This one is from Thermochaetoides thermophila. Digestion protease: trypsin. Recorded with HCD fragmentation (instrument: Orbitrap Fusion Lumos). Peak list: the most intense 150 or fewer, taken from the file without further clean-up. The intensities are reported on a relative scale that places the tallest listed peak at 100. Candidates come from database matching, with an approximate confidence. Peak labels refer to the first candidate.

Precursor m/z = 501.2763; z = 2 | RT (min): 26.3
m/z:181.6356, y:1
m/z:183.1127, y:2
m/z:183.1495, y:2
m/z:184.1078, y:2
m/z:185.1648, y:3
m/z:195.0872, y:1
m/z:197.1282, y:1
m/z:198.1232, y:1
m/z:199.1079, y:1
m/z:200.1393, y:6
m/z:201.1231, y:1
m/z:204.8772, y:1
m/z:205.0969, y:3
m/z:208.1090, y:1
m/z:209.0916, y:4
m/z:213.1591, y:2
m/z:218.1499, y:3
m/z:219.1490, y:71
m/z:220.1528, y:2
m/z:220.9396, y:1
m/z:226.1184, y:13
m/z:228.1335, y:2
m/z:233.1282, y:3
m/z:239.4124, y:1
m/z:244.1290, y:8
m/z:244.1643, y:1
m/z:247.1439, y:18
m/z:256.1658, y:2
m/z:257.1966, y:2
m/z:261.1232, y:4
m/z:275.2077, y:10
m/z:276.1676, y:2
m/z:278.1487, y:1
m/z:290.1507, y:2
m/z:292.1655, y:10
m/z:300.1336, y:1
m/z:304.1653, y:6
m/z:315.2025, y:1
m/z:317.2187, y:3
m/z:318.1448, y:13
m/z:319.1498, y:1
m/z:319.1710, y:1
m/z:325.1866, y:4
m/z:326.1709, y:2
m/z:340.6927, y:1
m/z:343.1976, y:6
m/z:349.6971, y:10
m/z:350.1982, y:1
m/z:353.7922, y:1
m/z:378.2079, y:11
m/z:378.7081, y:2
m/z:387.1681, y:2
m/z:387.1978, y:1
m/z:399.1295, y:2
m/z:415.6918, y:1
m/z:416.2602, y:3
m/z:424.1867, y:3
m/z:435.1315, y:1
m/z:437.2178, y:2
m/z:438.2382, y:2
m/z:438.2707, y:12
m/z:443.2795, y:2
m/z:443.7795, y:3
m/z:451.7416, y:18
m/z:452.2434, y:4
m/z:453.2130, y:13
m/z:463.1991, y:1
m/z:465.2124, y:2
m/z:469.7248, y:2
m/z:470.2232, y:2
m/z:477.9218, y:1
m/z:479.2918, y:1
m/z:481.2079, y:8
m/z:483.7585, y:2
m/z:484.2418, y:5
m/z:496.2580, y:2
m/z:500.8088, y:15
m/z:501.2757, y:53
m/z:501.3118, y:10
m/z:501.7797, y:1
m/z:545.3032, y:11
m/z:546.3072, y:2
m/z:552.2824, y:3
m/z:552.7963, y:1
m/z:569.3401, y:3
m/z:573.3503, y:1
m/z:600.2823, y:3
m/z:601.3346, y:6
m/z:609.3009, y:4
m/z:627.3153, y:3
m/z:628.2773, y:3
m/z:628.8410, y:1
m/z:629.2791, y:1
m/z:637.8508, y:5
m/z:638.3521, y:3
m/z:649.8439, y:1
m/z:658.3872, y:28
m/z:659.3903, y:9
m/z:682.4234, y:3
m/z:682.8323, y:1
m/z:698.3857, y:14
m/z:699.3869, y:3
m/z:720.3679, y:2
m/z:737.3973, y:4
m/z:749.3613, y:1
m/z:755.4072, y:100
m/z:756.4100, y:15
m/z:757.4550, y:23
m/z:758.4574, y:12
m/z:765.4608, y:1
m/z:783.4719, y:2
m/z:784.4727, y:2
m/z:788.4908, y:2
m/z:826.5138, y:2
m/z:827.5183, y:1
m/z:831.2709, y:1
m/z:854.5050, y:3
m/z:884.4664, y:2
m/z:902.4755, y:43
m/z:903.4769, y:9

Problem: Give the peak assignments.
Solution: 205.10 = FG internal | 219.15 = a2 | 220.15 = a2 isotope | 233.13 = PY-CO internal | 247.14 = b2 | 257.20 = y2-H2O | 261.12 = PY internal | 275.21 = y2 | 276.17 = a3 | 292.17 = YK internal | 304.17 = b3 | 318.14 = GPY internal | 319.15 = GPY internal isotope | 349.70 = y5^2+ | 350.20 = y5^2+ isotope | 378.21 = y6^2+ | 378.71 = y6^2+ isotope | 424.19 = PYY internal | 438.27 = y3 | 451.74 = y7^2+ | 452.24 = y7^2+ isotope | 465.21 = FGPY internal | 481.21 = GPYY internal | 501.28 = prec^2+ | 501.78 = prec^2+ isotope | 552.28 = PYYK internal | 601.33 = y4 | 698.39 = y5 | 699.39 = y5 isotope | 755.41 = y6 | 756.41 = y6 isotope | 902.48 = y7 | 903.48 = y7 isotope

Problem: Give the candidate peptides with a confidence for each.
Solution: VFGPYYKK
Estimated probability: 0.99
Could also be: nothing close

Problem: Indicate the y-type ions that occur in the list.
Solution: y2, y3, y4, y5, y6 and y7.

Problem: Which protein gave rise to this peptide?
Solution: Cholesterol oxidase (CTHT_0027980, G0S7F7, Chaetomium thermophilum), residues 530 to 537.

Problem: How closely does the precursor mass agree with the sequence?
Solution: Referenced to the computed m/z of 501.2764, the error is -0.2 ppm.